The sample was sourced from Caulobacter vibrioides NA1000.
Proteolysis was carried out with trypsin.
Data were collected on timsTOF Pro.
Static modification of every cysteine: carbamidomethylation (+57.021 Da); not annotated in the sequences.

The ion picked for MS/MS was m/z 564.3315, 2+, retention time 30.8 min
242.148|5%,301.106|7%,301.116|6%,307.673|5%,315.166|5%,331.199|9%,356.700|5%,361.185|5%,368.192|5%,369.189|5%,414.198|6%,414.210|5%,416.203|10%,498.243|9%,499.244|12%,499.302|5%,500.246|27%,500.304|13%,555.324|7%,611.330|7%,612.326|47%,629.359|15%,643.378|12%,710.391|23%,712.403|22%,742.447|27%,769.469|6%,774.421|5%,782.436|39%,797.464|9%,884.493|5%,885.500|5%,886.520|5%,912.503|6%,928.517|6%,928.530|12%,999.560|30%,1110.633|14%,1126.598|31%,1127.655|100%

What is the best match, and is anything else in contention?
KAWLQGLSPK [0.99]

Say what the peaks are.
- 331.199: y3 +SPK
- 629.359: y6 +QGL
- 742.447: y7 +L
- 928.530: y8 +W
- 999.560: y9 +A
- 499.302: b4
- 797.464: b7 +QGL
- 884.493: b8 +S
- 242.148: y5-18^2
- 612.326: y6-17
- 369.189: b3-17
- 769.469: a7
- 555.324: prec-18^2
- 1127.655: prec

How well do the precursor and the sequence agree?
The calculated m/z is 564.3322, so the error is -1.3 ppm.